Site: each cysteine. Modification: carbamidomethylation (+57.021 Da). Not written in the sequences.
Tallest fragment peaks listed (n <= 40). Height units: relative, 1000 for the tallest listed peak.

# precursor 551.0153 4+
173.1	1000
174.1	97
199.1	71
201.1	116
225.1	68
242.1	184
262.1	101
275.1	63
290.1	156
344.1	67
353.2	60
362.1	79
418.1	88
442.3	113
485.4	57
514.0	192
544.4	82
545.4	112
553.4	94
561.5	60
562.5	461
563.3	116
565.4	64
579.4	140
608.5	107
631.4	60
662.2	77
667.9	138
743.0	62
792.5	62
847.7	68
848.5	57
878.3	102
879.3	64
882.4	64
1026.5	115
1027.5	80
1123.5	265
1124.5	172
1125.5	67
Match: no confident match
Neutral mass: 2200.032 Da

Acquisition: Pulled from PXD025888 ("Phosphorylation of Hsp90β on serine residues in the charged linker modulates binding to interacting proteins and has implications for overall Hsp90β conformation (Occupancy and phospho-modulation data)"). Organism(s): Homo sapiens. Data were collected on Orbitrap Fusion. Low-resolution MS/MS; allow 0.5 m/z on fragment masses.